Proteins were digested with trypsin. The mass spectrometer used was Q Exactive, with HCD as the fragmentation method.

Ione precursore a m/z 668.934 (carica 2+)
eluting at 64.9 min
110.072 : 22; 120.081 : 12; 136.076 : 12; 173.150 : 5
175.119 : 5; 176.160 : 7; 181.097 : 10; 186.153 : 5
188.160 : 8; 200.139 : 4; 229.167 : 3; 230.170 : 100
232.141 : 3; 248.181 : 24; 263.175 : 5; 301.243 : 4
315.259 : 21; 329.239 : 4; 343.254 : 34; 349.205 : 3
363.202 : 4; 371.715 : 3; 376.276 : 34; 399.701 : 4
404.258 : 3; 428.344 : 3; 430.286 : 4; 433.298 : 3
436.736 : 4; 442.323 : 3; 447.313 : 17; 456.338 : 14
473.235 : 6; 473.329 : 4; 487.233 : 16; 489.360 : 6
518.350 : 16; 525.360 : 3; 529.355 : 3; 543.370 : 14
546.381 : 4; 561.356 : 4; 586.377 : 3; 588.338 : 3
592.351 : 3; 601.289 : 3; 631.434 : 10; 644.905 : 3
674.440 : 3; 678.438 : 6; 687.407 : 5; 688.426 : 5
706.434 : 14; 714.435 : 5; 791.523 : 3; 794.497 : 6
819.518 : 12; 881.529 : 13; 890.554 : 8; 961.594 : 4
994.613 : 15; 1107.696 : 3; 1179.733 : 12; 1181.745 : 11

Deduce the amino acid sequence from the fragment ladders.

Since the precursor at m/z 668.934 has charge 2+, its neutral mass is 1335.853 Da.

Here is the y series, read from the C-terminus and starting from water plus a proton (19.018):
y1 376.276: +357.258 = K(+229.16)
y2 447.313: +71.037 = A
y3 518.350: +71.037 = A
y4 631.434: +113.084 = L/I
y5 794.497: +163.063 = Y
y6 881.529: +87.032 = S
y7 994.613: +113.084 = L/I
From the last y ion to the whole peptide (MH+): 342.25 = L/I with the terminal +229.16

b-ion series, N-terminus onward, starting at 1.007 (a proton):
b1 343.254: +342.247 = L/I with the terminal +229.16
b2 456.338: +113.084 = L/I
b3 543.370: +87.032 = S
b4 706.434: +163.064 = Y
b5 819.518: +113.084 = L/I
b6 890.554: +71.036 = A
b7 961.594: +71.040 = A
Step from the final b ion to the whole peptide (MH+ - H2O): 357.26 = K(+229.16)

The match is (+229.16)-ILSYLAAK(+229.16) (calculated mass 1335.853 Da). The masses do not tell L from I, so that choice is not read from the ladders.

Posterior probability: 99%
What each peak is: 376.276 y1+ +K(+229.16); 447.313 y2+ +A; 518.350 y3+ +A; 631.434 y4+ +L; 794.497 y5+ +Y; 881.529 y6+ +S; 994.613 y7+ +L; 343.254 b1+ +(+229.16)-I; 456.338 b2+ +L; 543.370 b3+ +S; 706.434 b4+ +Y; 819.518 b5+ +L; 890.554 b6+ +A; 961.594 b7+ +A; 430.286 y2-NH3+; 525.360 b3-H2O+; 688.426 b4-H2O+; 315.259 a1+; 428.344 a2+; 678.438 a4+; 791.523 a5+; 136.076 Imm-Y; 230.170 tag ion